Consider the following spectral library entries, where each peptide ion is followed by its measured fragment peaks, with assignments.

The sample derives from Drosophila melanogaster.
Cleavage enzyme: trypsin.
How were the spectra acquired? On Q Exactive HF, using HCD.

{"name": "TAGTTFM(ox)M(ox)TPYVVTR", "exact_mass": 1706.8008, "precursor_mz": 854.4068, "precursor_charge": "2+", "mass": [123.719, 145.097, 159.294, 173.092, 175.120, 193.313, 200.856, 230.115, 242.114, 276.133, 276.167, 277.104, 279.789, 303.453, 303.496, 313.152, 363.030, 375.235, 398.894, 414.203, 474.311, 525.243, 561.272, 565.276, 708.313, 734.421, 804.380, 810.351, 835.465, 836.456, 918.495, 982.500, 983.532, 1001.528, 1002.490, 1065.540, 1103.517, 1123.685, 1129.536, 1130.516, 1148.597, 1212.620, 1223.557, 1276.610, 1313.635, 1314.683, 1377.663, 1408.366, 1414.666], "height": [13, 13, 7, 13, 13, 9, 8, 15, 15, 7, 24, 8, 8, 16, 43, 11, 10, 42, 7, 9, 12, 9, 10, 12, 12, 100, 11, 29, 50, 8, 23, 50, 13, 13, 10, 50, 12, 9, 35, 11, 11, 44, 10, 18, 18, 11, 18, 11, 11], "label": ["", "a2+", "", "b2+", "y1+", "", "", "b3+", "", "", "y2+", "", "", "", "", "b4-H2O+", "", "y3+", "", "b5-H2O+", "y4+", "", "b6-H2O+", "y9++", "b7-H2O+", "y6+", "", "", "y7+", "", "", "y8+", "", "", "", "y9-CH4SO+", "", "", "y9+", "", "", "", "", "y10+", "", "", "y11+", "", ""]}
Confidence: 99%